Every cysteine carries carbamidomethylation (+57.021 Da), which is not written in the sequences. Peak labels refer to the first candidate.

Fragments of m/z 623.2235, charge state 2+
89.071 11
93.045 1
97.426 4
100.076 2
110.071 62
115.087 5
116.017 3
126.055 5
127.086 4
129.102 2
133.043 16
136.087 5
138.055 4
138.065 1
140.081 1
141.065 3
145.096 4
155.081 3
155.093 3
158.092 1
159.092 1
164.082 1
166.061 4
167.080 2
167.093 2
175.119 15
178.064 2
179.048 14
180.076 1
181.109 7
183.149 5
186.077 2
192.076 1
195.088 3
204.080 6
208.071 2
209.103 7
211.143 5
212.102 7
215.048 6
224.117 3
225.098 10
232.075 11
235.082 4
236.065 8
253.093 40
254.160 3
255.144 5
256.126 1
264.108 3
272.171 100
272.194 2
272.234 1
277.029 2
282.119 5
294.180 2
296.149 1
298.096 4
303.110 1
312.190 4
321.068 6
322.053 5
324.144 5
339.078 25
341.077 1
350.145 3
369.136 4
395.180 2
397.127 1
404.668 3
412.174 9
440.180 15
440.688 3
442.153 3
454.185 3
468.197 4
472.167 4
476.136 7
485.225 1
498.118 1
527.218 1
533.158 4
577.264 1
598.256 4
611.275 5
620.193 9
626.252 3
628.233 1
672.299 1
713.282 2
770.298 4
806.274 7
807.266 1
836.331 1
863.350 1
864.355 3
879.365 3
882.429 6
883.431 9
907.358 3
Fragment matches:
| m/z | ion |
|---|---|
| 179.048 | y1 +C |
| 339.078 | y2 +C |
| 476.136 | y3 +H |
| 533.158 | y4 +G |
| 620.193 | y5 +S |
| 806.274 | y6 +W |
| 472.167 | y7^2+ +H |
| 232.075 | b2 +AC |
| 303.110 | b3 +A |
| 626.252 | b5 +HW |
| 713.282 | b6 +S |
| 770.298 | b7 +G |
| 907.358 | b8 +H |
| 454.185 | b8^2+ |
| 321.068 | y2-H2O |
| 204.080 | a2 |
| 598.256 | a5 |
| 879.365 | a8 |
| 264.108 | internal SGH-H2O |
| 282.119 | internal SGH |
| 369.136 | internal CAH |
| 395.180 | internal AHW |
| 442.153 | internal SGHC |
| 468.197 | internal HWSG |
| 110.071 | imm. H |
| 133.043 | imm. C(cam) |
| 159.092 | imm. W |
Potential peptides:
- ACAHWSGHCC	very high
Mods: only the fixed ones | Formula: C49H68N18O15S3 | Monoisotopic mass: 1244.4274 Da | Share of listed intensity explained: 35% | Backbone bonds with an ion: 8 of 9 | Taxon: Homo sapiens | Order taken from the database: A1-C2

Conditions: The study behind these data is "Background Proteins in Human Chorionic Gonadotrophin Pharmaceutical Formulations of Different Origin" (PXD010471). The origin of the sample is Homo sapiens. The enzyme used for digestion was trypsin. Spectra were recorded on Q Exactive using HCD fragmentation.